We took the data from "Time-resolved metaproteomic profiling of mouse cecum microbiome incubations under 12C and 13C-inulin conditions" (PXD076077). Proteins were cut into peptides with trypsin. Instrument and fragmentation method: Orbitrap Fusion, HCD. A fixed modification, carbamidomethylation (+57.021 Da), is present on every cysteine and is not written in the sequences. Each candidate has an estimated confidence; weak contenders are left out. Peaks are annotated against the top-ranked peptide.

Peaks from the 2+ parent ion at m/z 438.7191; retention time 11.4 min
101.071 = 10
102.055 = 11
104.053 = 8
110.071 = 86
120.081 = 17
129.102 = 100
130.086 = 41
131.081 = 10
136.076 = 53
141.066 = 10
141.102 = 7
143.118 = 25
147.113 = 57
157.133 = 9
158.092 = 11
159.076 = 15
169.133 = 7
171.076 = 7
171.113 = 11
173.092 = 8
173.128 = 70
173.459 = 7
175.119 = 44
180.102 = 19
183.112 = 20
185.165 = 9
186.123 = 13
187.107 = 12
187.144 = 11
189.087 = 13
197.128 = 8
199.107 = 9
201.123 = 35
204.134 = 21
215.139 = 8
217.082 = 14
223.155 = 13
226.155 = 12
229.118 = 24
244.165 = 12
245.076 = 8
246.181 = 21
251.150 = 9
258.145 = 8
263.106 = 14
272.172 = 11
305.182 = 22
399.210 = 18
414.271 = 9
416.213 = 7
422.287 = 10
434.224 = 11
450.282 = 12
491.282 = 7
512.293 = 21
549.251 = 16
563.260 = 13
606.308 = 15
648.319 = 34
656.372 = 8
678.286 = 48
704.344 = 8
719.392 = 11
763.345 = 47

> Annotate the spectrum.
147.113 y1 +K, 204.134 y2 +G, 305.182 y3 +T, 434.224 y4 +E, 549.251 y5 +D, 648.319 y6 +V, 763.345 y7 +D, 229.118 b2 +ID, 129.102 y1-H2O, 130.086 y1-NH3, 186.123 y2-H2O, 187.107 y2-NH3, 416.213 y4-H2O, 201.123 a2, 102.055 immonium E

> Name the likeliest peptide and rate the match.
IDVDETGK (0.99)

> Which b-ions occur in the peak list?
b2.

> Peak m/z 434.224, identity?
The ion at m/z 434.224 is y4, corresponding to the last 4 residues (ETGK), charge 1+.

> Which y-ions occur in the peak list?
y1, y2, y3, y4, y5, y6 and y7.

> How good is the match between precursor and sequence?
The error is 0.0 ppm, given a calculated m/z of 438.7191.